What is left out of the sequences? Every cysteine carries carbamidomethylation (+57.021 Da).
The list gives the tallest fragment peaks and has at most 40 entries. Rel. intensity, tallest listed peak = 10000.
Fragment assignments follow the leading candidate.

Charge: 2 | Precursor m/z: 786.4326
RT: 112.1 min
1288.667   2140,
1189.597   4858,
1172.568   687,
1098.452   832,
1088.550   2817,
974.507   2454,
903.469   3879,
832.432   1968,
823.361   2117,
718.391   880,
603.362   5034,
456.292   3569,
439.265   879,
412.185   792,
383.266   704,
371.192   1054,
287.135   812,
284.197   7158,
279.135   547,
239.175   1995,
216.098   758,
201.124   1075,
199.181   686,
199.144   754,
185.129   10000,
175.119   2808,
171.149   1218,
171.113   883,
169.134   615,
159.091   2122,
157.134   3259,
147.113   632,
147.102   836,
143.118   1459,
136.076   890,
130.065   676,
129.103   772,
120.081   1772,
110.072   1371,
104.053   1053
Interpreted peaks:
* 175.119 = y1 +R
* 456.292 = y4 +PAL
* 603.362 = y5 +F
* 718.391 = y6 +D
* 832.432 = y7 +N
* 903.469 = y8 +A
* 974.507 = y9 +A
* 1088.550 = y10 +N
* 1189.597 = y11 +T
* 1288.667 = y12 +V
* 185.129 = b2 +AL
* 284.197 = b3 +V
* 383.266 = b4 +V
* 439.265 = y4-NH3
* 1172.568 = y11-NH3
* 157.134 = a2
* 171.149 = int. VV-CO
* 199.144 = int. VV
* 201.124 = int. VT
* 216.098 = int. TN
* 287.135 = int. TNA
* 120.081 = imm(F)
Proposed peptides: {"ALVVTNAANDFPALR": "99%"}
Modified residues: none | Calculated monoisotopic mass: 1570.8467 Da | Precursor error: +2.5 ppm | Cleavages seen: 11 of 14 | Cleavage: one end was not made by the enzyme | Residues the ladder does not order: A1-L2, P12-L14

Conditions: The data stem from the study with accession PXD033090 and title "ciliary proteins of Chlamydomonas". Biological source: Chlamydomonas reinhardtii. Conditions of this sample: strain: 21gr (CC-1690, mt+); genotype: wild type; material: cilia. Peptides were generated by digestion with trypsin. These are HCD spectra acquired on Q Exactive HF.